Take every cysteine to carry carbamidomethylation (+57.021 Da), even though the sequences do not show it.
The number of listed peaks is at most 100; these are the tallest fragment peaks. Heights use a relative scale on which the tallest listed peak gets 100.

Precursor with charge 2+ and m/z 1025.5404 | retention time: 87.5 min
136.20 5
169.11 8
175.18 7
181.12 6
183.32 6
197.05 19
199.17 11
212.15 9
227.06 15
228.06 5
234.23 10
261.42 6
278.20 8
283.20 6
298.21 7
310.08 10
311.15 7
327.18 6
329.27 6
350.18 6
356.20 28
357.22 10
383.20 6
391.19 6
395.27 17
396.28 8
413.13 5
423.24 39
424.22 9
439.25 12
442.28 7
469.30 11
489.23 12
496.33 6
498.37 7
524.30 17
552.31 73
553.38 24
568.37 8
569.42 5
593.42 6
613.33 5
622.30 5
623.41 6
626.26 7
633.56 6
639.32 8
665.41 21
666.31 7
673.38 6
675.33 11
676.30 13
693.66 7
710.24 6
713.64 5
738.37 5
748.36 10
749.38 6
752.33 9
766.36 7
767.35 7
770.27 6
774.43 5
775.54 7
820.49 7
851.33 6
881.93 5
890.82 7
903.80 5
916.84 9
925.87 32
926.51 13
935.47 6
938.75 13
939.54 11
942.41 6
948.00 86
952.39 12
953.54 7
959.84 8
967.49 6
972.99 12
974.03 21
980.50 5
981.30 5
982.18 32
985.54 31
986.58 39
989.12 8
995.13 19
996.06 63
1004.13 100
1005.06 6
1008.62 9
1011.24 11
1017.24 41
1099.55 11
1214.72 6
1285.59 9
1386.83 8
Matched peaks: 234.23: y2; 489.23: y5; 675.33: y7; 774.43: y8; 985.54: y10; 197.05: b2; 423.24: b4; 552.31: b5; 665.41: b6; 766.36: b7; 952.39: b9; 329.27: y3-H2O; 967.49: y10-H2O; 748.36: b7-H2O; 169.11: a2; 395.27: a4; 524.30: a5; 738.37: a7; 424.22: b4 isotope; 553.38: b5 isotope; 666.31: b6 isotope; 953.54: b9 isotope
Sequence: (+26)-LGPEEITADIPNVGEAALSK, 0.90
Modified residues: an acetaldehyde adduct on the N-terminus
Monoisotopic mass: 2049.0630 Da
Mass error: +1.6 ppm
Intensity explained: 27%

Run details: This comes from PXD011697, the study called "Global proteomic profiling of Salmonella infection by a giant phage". Sample: Salmonella phage SPN3US. Conditions of this sample: material: cells; medium: M9CA medium with glucose. Digestion: trypsin. Instrument = Orbitrap Fusion Lumos. Fragment masses are of low resolution, good to about 0.5 m/z.